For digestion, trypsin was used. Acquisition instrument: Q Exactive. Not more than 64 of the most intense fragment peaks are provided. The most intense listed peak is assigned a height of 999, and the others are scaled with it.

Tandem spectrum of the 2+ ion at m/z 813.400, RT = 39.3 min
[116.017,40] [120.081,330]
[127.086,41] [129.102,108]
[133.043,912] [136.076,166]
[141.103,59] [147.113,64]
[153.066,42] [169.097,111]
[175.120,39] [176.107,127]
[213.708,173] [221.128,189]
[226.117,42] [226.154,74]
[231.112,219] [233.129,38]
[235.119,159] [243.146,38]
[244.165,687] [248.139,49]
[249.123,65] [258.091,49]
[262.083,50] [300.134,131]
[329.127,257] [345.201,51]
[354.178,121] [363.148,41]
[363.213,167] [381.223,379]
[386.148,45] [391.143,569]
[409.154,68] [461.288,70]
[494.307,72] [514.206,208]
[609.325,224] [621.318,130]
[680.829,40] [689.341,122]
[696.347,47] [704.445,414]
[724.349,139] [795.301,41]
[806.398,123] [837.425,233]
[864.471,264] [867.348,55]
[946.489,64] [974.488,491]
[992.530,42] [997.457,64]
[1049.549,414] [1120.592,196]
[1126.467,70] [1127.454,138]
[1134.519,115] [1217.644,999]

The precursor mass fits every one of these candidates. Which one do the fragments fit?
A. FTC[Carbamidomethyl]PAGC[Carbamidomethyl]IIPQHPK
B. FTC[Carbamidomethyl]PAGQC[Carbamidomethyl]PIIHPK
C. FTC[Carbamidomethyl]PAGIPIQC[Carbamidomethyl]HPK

Choice B, FTC[Carbamidomethyl]PAGQC[Carbamidomethyl]PIIHPK.

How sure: 0.99
Fragment matches: 1217.644 y11+, 133.043 imm C(cam), 244.165 y2+, 391.143 b3-H2O+, 704.445 y6+, 1049.549 y9+, 381.223 y3+, 120.081 imm F, 864.471 y7+, 329.127 internal C[Carbamidomethyl]PA, 609.325 y11++, 231.112 b2-H2O+, 514.206 internal PAGQC[Carbamidomethyl], 1120.592 y10+, 221.128 a2+, 363.213 y3-H2O+, 235.119 internal HP, 689.341 y12++, 354.178 internal PAGQ, 169.097 internal PA, 129.102 y1-H2O+, 226.154 y2-H2O+, 494.307 y4+, 461.288 internal PIIH, 409.154 b3+, 249.123 b2+, 147.113 y1+, 141.103 internal PA-CO, 262.083 internal TC[Carbamidomethyl], 258.091 internal C[Carbamidomethyl]P, 386.148 internal QC[Carbamidomethyl]P, 992.530 y8+, 226.117 internal PAG, 680.829 y12-NH3++